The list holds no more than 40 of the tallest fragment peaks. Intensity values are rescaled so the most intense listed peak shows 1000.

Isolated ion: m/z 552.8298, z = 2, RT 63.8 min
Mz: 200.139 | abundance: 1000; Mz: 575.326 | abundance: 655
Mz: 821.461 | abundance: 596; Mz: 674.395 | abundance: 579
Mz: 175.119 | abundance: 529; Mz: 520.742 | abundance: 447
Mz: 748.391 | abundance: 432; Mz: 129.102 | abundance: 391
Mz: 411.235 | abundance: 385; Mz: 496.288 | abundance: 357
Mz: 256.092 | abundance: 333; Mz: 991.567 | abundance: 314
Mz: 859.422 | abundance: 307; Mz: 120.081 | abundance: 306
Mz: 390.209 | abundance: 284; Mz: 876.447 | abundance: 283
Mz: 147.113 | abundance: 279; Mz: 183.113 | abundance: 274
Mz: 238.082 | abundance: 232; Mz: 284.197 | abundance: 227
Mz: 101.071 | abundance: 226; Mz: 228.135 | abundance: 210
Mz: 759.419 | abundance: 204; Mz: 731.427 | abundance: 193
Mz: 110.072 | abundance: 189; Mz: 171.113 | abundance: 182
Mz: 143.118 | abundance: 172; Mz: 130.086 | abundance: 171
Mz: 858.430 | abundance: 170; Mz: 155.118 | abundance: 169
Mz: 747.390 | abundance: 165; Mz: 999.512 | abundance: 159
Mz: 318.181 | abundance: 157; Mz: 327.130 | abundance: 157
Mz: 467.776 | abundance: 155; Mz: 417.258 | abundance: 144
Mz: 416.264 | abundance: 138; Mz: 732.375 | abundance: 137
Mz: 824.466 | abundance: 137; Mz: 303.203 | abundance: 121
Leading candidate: IGLFVK(cam)AGSR
Confidence: very likely, 90%
Next best: nothing close
Modifications: carbamidomethylation on K6
Calculated monoisotopic mass: 1103.6451 Da
Precursor error: -0.1 ppm
Intensity explained: 42%
Species: Mus musculus
Precursor neutral mass: 1103.645 Da
Marked peaks:
Mz: 200.139 | abundance: 1000 | annotation: unassigned; Mz: 575.326 | abundance: 655 | annotation: y5
Mz: 821.461 | abundance: 596 | annotation: y7; Mz: 674.395 | abundance: 579 | annotation: y6
Mz: 175.119 | abundance: 529 | annotation: y1; Mz: 520.742 | abundance: 447 | annotation: unassigned
Mz: 748.391 | abundance: 432 | annotation: unassigned; Mz: 129.102 | abundance: 391 | annotation: unassigned
Mz: 411.235 | abundance: 385 | annotation: y7²⁺; Mz: 496.288 | abundance: 357 | annotation: y9²⁺
Mz: 256.092 | abundance: 333 | annotation: unassigned; Mz: 991.567 | abundance: 314 | annotation: y9
Mz: 859.422 | abundance: 307 | annotation: unassigned; Mz: 120.081 | abundance: 306 | annotation: imm. F
Mz: 390.209 | abundance: 284 | annotation: y4; Mz: 876.447 | abundance: 283 | annotation: unassigned
Mz: 147.113 | abundance: 279 | annotation: unassigned; Mz: 183.113 | abundance: 274 | annotation: unassigned
Mz: 238.082 | abundance: 232 | annotation: unassigned; Mz: 284.197 | abundance: 227 | annotation: b3
Mz: 101.071 | abundance: 226 | annotation: unassigned; Mz: 228.135 | abundance: 210 | annotation: unassigned
Mz: 759.419 | abundance: 204 | annotation: unassigned; Mz: 731.427 | abundance: 193 | annotation: unassigned
Mz: 110.072 | abundance: 189 | annotation: unassigned; Mz: 171.113 | abundance: 182 | annotation: b2
Mz: 143.118 | abundance: 172 | annotation: a2; Mz: 130.086 | abundance: 171 | annotation: unassigned
Mz: 858.430 | abundance: 170 | annotation: unassigned; Mz: 155.118 | abundance: 169 | annotation: unassigned
Mz: 747.390 | abundance: 165 | annotation: unassigned; Mz: 999.512 | abundance: 159 | annotation: unassigned
Mz: 318.181 | abundance: 157 | annotation: internal GLF; Mz: 327.130 | abundance: 157 | annotation: unassigned
Mz: 467.776 | abundance: 155 | annotation: y8²⁺; Mz: 417.258 | abundance: 144 | annotation: unassigned
Mz: 416.264 | abundance: 138 | annotation: unassigned; Mz: 732.375 | abundance: 137 | annotation: unassigned
Mz: 824.466 | abundance: 137 | annotation: unassigned; Mz: 303.203 | abundance: 121 | annotation: unassigned

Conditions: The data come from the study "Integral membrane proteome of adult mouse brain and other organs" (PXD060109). The sample material stems from Mus musculus. Experimental condition: genotype: wild type; material: heart; extract: integral membrane fraction (carbonate-extracted); time: adult. Cleaved with trypsin.